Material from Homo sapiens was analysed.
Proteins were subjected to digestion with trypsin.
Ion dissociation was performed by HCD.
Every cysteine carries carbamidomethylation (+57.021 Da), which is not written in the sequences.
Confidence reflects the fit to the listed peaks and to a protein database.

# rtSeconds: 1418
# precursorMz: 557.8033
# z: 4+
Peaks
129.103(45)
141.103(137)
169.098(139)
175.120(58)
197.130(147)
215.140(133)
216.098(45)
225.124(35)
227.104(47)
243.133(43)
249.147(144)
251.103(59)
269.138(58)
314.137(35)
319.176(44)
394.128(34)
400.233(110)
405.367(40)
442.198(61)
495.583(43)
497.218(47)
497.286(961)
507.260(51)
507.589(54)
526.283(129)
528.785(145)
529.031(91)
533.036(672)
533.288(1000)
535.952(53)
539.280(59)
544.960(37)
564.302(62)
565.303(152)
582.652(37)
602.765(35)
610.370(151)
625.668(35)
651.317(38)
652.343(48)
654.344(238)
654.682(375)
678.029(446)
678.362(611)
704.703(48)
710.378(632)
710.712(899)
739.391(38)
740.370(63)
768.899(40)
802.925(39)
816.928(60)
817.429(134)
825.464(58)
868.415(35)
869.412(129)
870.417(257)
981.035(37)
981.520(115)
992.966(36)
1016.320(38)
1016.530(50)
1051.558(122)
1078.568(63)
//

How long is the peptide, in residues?
Peptide length = 20 residues.

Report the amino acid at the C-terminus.
The residue is arginine (R).

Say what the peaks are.
175.120 y1+, 400.233 y3+, 497.286 y4+, 249.147 y4++, 610.370 y5+, 825.464 y7+, 1051.558 y9+, 526.283 y9++, 582.652 y15+++, 654.344 y17+++, 1016.530 y18++, 678.029 y18+++, 710.378 y19+++, 533.036 y19++++, 197.130 b2+, 314.137 PES internal, 442.198 PESQ internal, 533.288 y19++++ iso1, 654.682 y17+++ iso1, 678.362 y18+++ iso1, 710.712 y19+++ iso1

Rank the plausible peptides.
VPASQPRPESKPESQIPPQR, probability 0.99